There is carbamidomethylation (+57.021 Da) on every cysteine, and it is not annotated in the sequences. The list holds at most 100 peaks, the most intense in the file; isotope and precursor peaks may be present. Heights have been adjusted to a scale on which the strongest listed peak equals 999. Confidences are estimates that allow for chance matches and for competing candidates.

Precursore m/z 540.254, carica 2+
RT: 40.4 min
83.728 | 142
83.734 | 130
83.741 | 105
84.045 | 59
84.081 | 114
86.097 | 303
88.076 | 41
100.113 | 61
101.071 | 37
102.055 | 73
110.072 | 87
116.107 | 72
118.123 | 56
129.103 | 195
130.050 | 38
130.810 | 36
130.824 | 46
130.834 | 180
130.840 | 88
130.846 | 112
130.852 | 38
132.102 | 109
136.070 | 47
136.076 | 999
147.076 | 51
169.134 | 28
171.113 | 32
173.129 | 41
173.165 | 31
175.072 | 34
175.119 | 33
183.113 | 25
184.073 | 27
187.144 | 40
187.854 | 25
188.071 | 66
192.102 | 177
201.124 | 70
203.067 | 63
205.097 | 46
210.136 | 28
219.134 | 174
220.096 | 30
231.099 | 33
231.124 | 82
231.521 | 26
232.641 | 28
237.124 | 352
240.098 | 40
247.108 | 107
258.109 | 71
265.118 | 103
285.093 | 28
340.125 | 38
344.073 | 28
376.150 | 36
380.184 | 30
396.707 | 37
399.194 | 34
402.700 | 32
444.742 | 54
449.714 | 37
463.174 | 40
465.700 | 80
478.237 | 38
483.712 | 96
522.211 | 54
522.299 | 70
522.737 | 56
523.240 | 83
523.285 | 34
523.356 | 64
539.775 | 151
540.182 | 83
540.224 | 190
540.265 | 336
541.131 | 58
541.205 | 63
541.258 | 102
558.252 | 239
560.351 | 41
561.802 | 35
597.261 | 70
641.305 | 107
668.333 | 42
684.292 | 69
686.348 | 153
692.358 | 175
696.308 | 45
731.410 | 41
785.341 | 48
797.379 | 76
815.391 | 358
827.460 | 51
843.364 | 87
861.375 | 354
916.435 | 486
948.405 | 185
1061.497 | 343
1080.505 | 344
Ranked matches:
1. YTEKHSDSL: almost certain, 99%
Mods: none
Elemental formula: C46H70N12O18
Share of listed intensity explained: 48%
Bonds covered: 6 of 8
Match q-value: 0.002
From protein: Syndecan-2 (SDC2, P34741)
Species: Homo sapiens
Assignments:
136.08 imm. Y
916.44 y8
815.39 y7
861.38 b7
237.12 a2
86.10 imm. L/I
558.25 y5
948.41 b8
219.13 y2
686.35 y6
84.08 imm. K-NH3
132.10 y1
641.31 b5-H2O
247.11 b2-H2O
265.12 b2
843.36 b7-H2O
110.07 imm. H
465.70 b8-H2O++
797.38 y7-H2O
102.06 imm. E
201.12 y2-H2O
203.07 int. SD
84.05 imm. E-H2O
668.33 y6-H2O
340.13 int. HSD
449.71 y8-H2O++
376.15 b3-H2O
175.07 int. SD-CO
399.19 y7-H2O++
231.10 int. TE

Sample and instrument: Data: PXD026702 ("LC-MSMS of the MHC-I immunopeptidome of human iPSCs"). This one is from Homo sapiens. Experimental condition: strain: hiPSC22; material: cells; treatment: untreated; extract: MHC class I immunoprecipitation (W6/32). Peptides analyzed as is, no protease digest. Instrument: Q Exactive HF.